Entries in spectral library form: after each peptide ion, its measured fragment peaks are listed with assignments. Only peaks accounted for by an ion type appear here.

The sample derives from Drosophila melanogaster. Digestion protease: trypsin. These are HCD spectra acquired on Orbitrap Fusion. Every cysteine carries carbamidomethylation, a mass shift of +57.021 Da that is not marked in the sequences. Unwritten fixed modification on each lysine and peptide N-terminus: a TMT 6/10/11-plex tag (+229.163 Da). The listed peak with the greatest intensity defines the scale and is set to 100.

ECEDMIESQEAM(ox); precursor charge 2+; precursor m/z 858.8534
166.053	48	y1
173.092	30	y2-CH4SO
230.170	70	cleaved tag
237.090	33	y2
763.312	80	b4
894.349	100	b5
1007.437	24	b6
1136.474	29	b7
Match confidence: very strong

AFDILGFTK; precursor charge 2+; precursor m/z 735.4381
120.081	21	imm. F
230.170	95	cleaved tag
273.212	13	a1
301.206	18	b1
376.276	39	y1
477.325	11	y2
563.303	100	b3
624.393	10	y3
676.387	30	b4
681.414	38	y4
789.472	19	b5
794.499	22	y5
846.494	14	b6
907.582	18	y6
965.567	8	a7
993.561	11	b7
1022.610	10	y7
1169.677	15	y8
Match confidence: strong

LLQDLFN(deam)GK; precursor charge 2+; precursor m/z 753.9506
120.081	9	imm. F
230.170	100	cleaved tag
315.259	23	a1
343.254	66	b1
357.176	8	LQD internal
376.276	14	y1
433.297	84	y2
456.338	19	b2
548.324	22	y3
584.397	16	b3
695.392	23	y4
699.423	58	b4
808.477	14	y5
812.508	13	b5
959.575	15	b6
1074.602	28	b7
Match confidence: very strong

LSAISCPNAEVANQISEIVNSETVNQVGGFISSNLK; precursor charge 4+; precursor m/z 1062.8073
120.081	16	imm. F
184.108	11	PN-CO internal
212.103	26	PN internal
230.170	27	cleaved tag
243.108	27	NQ internal
283.140	11	PNA internal
343.254	9	b1
376.275	39	y1
412.182	23	PNAE internal
489.360	14	y2
501.323	24	b3
603.402	19	y3
614.407	51	b4
690.435	26	y4
701.438	39	b5
777.466	78	y5
833.473	18	a6
843.461	21	b6-H2O
861.469	100	b6
890.549	30	y6
1037.618	11	y7
1072.562	14	b8
1094.637	19	y8
1143.598	18	b9
1151.660	81	y9
1250.725	25	y10
1272.643	30	b10
1371.714	25	b11
1442.741	16	b12
1492.827	14	y12
Match confidence: very strong